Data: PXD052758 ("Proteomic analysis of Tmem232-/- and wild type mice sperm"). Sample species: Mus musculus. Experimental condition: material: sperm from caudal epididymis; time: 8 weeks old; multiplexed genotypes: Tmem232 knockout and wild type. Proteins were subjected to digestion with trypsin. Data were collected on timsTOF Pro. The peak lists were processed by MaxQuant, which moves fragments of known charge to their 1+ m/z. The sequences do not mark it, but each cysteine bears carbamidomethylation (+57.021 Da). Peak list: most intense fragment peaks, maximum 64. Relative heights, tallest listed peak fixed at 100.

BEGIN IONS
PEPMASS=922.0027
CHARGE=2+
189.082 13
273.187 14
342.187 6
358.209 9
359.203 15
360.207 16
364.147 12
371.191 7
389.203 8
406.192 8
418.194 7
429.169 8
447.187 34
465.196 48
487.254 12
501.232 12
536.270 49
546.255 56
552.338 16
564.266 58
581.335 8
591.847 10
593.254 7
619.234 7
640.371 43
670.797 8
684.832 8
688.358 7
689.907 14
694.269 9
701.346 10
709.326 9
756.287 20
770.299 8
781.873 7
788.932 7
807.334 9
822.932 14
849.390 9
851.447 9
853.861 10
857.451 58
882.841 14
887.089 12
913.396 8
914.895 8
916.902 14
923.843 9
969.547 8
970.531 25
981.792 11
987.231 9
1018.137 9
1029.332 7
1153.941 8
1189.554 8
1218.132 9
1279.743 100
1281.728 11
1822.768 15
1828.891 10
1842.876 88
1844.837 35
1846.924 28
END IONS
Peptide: TFSEVPVLIELQQPSR
Confidence in the match: 90%
Modified residues: none
Chemical formula: C83H135N21O26
Theoretical neutral mass: 1841.9887 Da
Precursor mass error: +1.2 ppm
Intensity explained: 49%
Neutral mass: 1841.991 Da
Matched peaks:
359.203 → y3
364.147 → internal FSE
371.191 → internal ELQ
447.187 → b4-H2O
465.196 → b4
487.254 → y4
536.270 → a5
546.255 → b5-H2O
552.338 → internal PVLIE
564.266 → b5
591.847 → y10 2+
640.371 → y11 2+
689.907 → y12 2+
788.932 → y14-H2O 2+
857.451 → y7
970.531 → y8
1279.743 → y11